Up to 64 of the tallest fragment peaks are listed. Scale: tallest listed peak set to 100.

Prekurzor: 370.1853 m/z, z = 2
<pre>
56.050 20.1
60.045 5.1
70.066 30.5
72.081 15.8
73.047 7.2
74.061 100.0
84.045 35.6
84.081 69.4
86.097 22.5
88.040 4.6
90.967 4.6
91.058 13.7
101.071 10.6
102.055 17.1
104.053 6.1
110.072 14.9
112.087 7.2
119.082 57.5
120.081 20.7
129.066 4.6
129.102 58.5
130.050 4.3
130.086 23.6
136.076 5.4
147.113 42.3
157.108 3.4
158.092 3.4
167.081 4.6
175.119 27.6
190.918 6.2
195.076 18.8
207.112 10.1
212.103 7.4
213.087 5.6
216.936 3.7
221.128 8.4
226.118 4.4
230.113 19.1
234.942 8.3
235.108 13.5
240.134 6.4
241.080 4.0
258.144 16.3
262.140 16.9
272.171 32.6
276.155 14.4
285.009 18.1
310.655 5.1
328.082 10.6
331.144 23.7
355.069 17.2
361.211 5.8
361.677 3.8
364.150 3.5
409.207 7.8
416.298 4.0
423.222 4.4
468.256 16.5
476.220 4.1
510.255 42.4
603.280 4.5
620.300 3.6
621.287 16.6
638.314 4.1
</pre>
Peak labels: 147.113 = y1 +K, 276.155 = y2 +Q[+0.9840], 423.222 = y3 +F, 510.255 = y4 +S, 638.314 = y6 +GA, 230.113 = b3 +TGA, 129.102 = y1-H2O, 130.086 = y1-NH3, 258.144 = y2-H2O, 620.300 = y6-H2O, 621.287 = y6-NH3, 310.655 = y6-H2O 2+, 212.103 = b3-H2O, 74.061 = a1, 364.150 = internal SFQ[+0.9840], 60.045 = imm. S, 84.081 = imm. K-NH3, 120.081 = imm. F
What it could be:
1. TGASFQ[+0.9840]K: 99%
PTMs: deamidation on Q6
Calculated monoisotopic mass: 738.3548 Da
Error: +1.7 ppm
Explained intensity: 44%
Measured neutral mass: 738.356 Da
Stretches of unproven order: G2-A3

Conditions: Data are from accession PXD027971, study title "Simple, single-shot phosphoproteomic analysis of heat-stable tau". The study covers Macaca mulatta and Rattus norvegicus. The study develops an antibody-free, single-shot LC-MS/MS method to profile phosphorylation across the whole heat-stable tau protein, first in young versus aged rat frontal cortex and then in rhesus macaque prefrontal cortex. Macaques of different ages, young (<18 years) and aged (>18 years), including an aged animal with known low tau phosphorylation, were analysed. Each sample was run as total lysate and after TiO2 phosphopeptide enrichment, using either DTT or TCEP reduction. Enzyme: trypsin. Spectra were acquired on Q Exactive.